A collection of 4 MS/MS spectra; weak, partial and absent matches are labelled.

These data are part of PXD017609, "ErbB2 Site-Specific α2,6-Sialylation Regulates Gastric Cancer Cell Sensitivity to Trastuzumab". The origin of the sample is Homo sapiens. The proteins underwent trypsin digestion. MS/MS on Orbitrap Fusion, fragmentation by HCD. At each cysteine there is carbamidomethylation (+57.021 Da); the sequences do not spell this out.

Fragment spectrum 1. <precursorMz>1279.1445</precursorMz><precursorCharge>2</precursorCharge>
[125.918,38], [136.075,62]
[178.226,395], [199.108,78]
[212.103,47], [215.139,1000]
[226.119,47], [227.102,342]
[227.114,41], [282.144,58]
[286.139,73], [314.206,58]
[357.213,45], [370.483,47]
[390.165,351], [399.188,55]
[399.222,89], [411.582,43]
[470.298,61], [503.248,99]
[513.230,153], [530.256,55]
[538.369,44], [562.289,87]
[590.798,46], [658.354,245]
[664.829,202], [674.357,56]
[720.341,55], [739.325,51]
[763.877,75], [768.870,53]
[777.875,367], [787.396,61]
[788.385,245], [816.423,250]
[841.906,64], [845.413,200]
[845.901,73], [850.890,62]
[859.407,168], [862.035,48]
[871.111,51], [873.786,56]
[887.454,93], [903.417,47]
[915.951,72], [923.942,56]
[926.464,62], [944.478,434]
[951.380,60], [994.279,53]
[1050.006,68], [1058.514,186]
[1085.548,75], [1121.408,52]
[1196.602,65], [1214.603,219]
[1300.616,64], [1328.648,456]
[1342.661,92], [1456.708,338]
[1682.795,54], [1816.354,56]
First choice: GAPPSTFKGTPTAENPEYLGLDVPV (probable, 90%)
Intensity explained: 42% | Cleavages seen: 7 of 24
Explained peaks:
136.075: immonium Y
215.139: y2
226.119: b3
282.144: int PPS
286.139: int PST
314.206: y3
390.165: int PEY
399.188: int PTAE
399.222: int LGLD
503.248: int PEYL
513.230: int PTAEN
530.256: int PPSTF
658.354: int PPSTFK
720.341: b15-NH3²⁺
768.870: b16-NH3²⁺
841.906: b17²⁺
926.464: b10-H2O
944.478: b10
1196.602: b13-NH3
1342.661: b14
1456.708: b15
1682.795: b17

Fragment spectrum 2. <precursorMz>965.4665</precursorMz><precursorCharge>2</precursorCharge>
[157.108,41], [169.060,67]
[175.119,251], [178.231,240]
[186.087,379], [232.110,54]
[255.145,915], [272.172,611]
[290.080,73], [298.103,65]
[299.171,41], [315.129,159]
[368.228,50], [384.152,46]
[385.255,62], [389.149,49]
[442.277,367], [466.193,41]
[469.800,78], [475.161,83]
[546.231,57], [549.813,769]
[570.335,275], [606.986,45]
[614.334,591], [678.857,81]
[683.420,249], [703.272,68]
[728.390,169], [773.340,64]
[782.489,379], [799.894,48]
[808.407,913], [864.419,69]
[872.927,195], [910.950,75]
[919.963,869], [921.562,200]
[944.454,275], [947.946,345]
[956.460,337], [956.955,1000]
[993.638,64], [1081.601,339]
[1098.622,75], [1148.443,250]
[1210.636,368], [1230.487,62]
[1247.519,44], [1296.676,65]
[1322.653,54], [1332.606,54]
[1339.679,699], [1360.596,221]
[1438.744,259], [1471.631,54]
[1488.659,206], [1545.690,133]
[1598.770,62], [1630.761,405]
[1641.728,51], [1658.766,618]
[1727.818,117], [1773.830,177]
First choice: GQECVEECRVLQGLPR (secure, 99%)
Intensity explained: 84% | Cleavages seen: 14 of 15
Explained peaks:
157.108: y1-H2O
169.060: b2-NH3
175.119: y1
186.087: b2
255.145: y2-NH3
272.172: y2
290.080: int EC
298.103: b3-NH3
299.171: int LQG
315.129: b3
368.228: y3-NH3
385.255: y3
389.149: int ECV
442.277: y4
469.800: y8²⁺
475.161: b4
549.813: y9²⁺
570.335: y5
614.334: y10²⁺
678.857: y11²⁺
683.420: y6
703.272: b6
728.390: y12²⁺
773.340: b13²⁺
782.489: y7
799.894: y13-NH3²⁺
808.407: y13²⁺
864.419: y14-NH3²⁺
872.927: y14²⁺
921.562: y8-NH3
956.460: p-H2O²⁺
956.955: p-NH3²⁺
1081.601: y9-NH3
1098.622: y9
1148.443: b9
1210.636: y10-NH3
1230.487: b10-NH3
1247.519: b10
1332.606: a11
1339.679: y11-NH3
1360.596: b11
1438.744: y12-NH3
1471.631: b12-NH3
1488.659: b12
1545.690: b13
1598.770: y13-NH3
1630.761: a14
1641.728: b14-NH3
1658.766: b14
1727.818: y14-NH3

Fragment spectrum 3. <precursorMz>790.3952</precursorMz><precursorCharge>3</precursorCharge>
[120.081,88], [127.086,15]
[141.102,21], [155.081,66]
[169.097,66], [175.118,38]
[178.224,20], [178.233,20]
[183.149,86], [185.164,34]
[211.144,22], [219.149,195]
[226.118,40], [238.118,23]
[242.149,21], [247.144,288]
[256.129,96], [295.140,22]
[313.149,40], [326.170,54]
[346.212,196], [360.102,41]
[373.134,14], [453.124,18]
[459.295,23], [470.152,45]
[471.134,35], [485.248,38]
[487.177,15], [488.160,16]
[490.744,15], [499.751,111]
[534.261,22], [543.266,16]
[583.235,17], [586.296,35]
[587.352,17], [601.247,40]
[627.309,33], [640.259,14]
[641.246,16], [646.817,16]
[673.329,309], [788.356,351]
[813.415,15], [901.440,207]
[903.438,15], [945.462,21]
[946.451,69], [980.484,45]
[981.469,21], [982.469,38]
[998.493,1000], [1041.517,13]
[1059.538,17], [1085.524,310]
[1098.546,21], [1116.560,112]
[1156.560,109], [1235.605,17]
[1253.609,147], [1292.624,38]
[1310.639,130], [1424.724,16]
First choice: no peptide assigned

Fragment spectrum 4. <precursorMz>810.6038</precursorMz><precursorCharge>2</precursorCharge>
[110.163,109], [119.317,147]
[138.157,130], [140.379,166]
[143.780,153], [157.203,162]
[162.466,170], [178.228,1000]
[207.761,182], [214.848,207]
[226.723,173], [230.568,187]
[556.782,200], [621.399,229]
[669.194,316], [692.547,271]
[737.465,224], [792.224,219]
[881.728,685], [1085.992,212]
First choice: unknown